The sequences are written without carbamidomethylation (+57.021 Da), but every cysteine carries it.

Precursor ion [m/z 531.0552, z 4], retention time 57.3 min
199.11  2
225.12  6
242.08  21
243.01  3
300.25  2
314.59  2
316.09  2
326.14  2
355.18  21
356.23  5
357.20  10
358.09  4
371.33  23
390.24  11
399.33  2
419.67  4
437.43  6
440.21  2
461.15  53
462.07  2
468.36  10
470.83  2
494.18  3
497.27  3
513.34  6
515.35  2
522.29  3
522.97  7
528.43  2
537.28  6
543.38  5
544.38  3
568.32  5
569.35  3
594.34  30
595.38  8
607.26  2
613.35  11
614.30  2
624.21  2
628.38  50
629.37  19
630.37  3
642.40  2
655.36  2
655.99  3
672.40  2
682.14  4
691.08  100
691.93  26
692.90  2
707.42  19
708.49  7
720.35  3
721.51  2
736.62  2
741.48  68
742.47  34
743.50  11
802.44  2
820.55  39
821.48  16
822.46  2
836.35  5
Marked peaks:
mz,ion
242.08,b2
371.33,b7++
390.24,y10+++
461.15,y12+++
468.36,b9-H2O++
497.27,b5-H2O
543.38,y5
628.38,b6
629.37,b6 M+1
691.08,y12++
741.48,b7
742.47,b7 M+1
820.55,b8-H2O
821.48,b8-H2O M+1
Assignment: KLGESLLPDIDQLRPISAR [99%]
Modified residues: none
Chemical formula: C93H161N27O29
Calculated mass: 2120.1954 Da
Matched intensity: 63%

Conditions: Sample origin: Cutibacterium granulosum DSM 20700. Proteolysis: trypsin. These are CID spectra acquired on Orbitrap Fusion Lumos. MS2 resolution: low (0.5 m/z tolerance).